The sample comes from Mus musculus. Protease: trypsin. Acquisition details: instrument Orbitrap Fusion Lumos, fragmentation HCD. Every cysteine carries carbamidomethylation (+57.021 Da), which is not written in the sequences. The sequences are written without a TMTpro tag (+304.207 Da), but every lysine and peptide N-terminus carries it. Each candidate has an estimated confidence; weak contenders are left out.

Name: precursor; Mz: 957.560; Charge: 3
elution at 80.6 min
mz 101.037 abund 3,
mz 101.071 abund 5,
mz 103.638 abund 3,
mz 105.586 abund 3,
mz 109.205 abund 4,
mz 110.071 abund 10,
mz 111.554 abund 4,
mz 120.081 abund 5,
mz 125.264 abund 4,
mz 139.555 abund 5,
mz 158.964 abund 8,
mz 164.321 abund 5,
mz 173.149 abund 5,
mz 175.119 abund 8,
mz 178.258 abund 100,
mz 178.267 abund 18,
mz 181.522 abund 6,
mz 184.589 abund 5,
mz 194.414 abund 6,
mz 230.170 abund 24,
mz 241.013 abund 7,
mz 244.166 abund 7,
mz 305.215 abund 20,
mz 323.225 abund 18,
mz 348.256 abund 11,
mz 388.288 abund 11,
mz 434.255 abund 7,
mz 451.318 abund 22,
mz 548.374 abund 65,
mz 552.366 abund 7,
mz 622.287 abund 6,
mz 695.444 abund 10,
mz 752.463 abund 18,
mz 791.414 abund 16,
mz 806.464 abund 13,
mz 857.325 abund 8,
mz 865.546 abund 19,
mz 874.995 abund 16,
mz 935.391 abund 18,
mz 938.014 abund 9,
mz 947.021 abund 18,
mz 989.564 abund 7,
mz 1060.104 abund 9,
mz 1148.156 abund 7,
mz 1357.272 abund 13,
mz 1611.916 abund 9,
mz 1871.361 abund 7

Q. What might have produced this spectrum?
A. ELEDFKLQHGSILGFPK
Match confidence: 0.99

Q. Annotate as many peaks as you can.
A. [(101.071, "imm Q"), (110.071, "imm H"), (120.081, "imm F"), (305.215, "tag ion"), (434.255, "b1"), (451.318, "y1"), (548.374, "y2"), (695.444, "y3"), (752.463, "y4"), (791.414, "b4"), (806.464, "b8++"), (865.546, "y5"), (874.995, "b9++"), (938.014, "b11-H2O++"), (947.021, "b11++"), (1060.104, "b13++"), (1611.916, "b8")]

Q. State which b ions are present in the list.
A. b1, b4, b8, b9, b11 and b13.

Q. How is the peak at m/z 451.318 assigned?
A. At m/z 451.318 the ion is y1, which denotes the last residue (K), charge 1+.